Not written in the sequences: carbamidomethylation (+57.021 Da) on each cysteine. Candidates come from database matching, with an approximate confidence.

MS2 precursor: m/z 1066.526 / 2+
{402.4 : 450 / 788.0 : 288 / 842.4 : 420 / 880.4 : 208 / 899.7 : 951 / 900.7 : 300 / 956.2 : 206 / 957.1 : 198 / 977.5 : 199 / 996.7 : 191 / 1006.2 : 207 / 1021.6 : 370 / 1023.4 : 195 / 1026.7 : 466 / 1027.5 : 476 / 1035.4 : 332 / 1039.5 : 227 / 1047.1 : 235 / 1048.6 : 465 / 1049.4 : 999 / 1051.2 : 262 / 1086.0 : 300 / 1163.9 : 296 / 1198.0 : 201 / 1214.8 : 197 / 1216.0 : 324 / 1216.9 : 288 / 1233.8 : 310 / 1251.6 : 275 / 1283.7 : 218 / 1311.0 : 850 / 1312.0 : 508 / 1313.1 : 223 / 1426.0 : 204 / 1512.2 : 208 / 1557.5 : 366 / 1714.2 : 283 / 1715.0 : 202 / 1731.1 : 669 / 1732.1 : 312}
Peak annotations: 402.4 is y4, 899.7 is y9, 1086.0 is y10 +W, 1311.0 is y12 +PQ, 1512.2 is y14 +SN, 1233.8 is b11, 1731.1 is b16, 900.7 is y9 iso1, 1312.0 is y12 iso1, 1732.1 is b16 iso1
Rank 1: GTTGW(kyn)NSNPQWPTSLVPASK
Posterior probability: 35%
Other contenders: none of these - 65%
Measured neutral mass: 2131.037 Da

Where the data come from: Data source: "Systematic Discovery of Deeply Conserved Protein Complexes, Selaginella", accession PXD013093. Species of origin: Selaginella moellendorffii. Experimental condition: run type: fraction series; material: green tissue; extract: native protein extract, size exclusion chromatography; fraction: SEC fraction 30. Peptides were produced with trypsin as the protease. Acquisition was done on Orbitrap Fusion Lumos. Expect fragment mass errors of up to 0.5 m/z.